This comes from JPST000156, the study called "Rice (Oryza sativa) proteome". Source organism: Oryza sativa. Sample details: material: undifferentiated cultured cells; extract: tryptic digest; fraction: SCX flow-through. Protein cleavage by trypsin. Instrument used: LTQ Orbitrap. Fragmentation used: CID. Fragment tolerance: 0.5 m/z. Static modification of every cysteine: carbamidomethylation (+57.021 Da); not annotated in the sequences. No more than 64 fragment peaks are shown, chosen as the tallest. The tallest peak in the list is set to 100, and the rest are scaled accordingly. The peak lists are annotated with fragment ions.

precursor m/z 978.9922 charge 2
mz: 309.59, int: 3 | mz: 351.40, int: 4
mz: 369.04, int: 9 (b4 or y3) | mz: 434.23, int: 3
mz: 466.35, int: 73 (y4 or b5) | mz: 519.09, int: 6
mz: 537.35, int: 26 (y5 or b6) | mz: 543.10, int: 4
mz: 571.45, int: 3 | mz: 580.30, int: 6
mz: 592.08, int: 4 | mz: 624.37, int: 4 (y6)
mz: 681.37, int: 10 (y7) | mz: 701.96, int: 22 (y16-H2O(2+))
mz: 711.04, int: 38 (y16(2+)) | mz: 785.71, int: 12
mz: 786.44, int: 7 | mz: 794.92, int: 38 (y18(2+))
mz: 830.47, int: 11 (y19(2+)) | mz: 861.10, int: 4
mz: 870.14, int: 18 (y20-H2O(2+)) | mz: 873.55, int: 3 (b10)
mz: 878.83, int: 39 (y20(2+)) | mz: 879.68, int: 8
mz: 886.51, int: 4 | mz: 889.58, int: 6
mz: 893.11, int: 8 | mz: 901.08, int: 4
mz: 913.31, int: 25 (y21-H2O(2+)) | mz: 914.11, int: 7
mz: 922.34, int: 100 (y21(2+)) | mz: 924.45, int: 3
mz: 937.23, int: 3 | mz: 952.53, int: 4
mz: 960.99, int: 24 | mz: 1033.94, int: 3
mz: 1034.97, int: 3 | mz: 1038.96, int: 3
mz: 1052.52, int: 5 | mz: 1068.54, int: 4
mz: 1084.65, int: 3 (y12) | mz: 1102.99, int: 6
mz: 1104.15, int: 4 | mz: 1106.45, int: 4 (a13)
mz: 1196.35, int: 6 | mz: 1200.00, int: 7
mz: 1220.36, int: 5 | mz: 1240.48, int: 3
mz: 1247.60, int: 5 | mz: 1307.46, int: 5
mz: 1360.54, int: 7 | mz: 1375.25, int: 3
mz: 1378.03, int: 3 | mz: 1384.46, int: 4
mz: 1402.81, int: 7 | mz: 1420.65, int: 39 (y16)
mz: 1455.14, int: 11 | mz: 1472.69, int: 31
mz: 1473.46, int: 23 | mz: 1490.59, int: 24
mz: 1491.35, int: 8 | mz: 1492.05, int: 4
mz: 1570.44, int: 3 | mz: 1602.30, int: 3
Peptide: [Acetyl]-ASPAPAPPAASSSAAGSAPPPR (99%)
Mods: acetylation on the N-terminus | Elemental formula: C84H133N25O29 | Theoretical neutral mass: 1955.9701 Da | Mass error: -0.1 ppm | Share of listed intensity explained: 59% | Cleavages seen: 8 of 21 | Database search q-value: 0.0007 | Protein match: 6-phosphogluconate dehydrogenase, decarboxylating 2, chloroplastic (G6PGH2, Q2R480) | Position in protein: 2-23 | Taxon: Oryza sativa | Order taken from the database: P5-A6, P7-A10, S11-A15, S17-R22